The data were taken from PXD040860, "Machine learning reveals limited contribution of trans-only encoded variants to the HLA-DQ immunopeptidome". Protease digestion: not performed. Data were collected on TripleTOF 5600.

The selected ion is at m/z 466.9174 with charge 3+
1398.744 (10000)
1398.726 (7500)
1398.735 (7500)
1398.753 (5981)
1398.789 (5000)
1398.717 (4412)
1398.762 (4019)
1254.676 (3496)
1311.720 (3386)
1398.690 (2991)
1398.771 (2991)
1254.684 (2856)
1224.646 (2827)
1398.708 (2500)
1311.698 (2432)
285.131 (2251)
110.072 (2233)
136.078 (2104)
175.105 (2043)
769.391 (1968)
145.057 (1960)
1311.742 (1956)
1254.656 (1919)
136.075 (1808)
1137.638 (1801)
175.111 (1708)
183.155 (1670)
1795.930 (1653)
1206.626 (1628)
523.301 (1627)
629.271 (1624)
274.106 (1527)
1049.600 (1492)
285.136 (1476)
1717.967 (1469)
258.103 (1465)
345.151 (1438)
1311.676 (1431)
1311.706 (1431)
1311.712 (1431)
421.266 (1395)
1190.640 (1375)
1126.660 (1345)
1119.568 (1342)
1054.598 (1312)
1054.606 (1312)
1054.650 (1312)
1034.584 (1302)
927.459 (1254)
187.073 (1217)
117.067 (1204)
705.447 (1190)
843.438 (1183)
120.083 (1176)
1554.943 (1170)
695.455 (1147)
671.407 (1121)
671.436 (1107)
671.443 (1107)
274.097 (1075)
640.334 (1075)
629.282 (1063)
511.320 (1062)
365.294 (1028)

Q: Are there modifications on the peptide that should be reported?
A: None to report.

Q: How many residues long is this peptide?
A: The peptide has 14 residues.

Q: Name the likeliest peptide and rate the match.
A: SGEAFHVGKTPIVG (0.99)

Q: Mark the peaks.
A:
1398.735	precursor
1254.684	y12
1224.646	b12
110.072	immonium H
175.105	y2
1206.626	b12-H2O
629.271	b6
274.106	b3
1311.706	y13
1054.606	y10
117.067	a2
120.083	immonium F
671.407	y7

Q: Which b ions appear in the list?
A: b3, b6 and b12.

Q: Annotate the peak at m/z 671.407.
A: The signal at m/z 671.407 corresponds to y7, namely the last 7 residues (GKTPIVG), charge 1+.

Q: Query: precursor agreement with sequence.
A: From the calculated m/z, 466.9174, an error of 0.0 ppm follows.

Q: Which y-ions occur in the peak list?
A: y2, y7, y10, y12 and y13.